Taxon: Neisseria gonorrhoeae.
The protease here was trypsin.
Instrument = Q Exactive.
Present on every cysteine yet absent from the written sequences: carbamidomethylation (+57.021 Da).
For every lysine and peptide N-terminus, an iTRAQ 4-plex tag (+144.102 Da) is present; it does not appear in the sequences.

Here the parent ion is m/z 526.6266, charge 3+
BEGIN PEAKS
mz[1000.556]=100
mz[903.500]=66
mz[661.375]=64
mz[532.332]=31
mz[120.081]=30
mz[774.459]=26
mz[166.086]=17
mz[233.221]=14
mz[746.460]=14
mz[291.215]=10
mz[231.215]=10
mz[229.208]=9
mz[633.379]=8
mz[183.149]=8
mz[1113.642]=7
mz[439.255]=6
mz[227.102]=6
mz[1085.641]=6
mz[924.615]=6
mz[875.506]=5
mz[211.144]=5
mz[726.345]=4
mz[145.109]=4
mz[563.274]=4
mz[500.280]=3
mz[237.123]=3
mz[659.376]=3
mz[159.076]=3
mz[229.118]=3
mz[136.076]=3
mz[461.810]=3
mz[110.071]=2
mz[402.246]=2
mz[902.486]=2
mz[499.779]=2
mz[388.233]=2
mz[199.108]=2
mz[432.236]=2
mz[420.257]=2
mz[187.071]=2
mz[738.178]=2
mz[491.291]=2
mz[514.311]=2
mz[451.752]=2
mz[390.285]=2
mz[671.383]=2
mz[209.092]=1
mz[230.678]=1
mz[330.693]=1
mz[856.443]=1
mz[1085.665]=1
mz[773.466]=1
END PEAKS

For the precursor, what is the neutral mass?
1576.858 Da, calculated as (m/z − 1.00728) × 3.

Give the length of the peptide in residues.
It contains 11 residues.

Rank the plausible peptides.
KDEIEPLIDAF, near certain, 99%

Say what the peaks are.
120.081: immonium F
145.109: cleaved tag
159.076: internal DA-CO
166.086: y1
183.149: internal PL-CO
187.071: internal DA
199.108: internal EP-CO
209.092: internal EP-H2O
211.144: internal PL
227.102: internal EP
229.118: internal ID
237.123: y2
439.255: internal PLID
532.332: b2
633.379: a3
661.375: b3
671.383: b9++
746.460: a4
774.459: b4
875.506: a5
903.500: b5
1000.556: b6
1085.641: a7
1113.642: b7

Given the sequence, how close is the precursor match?
With a calculated m/z of 526.6270, the error comes to -0.8 ppm.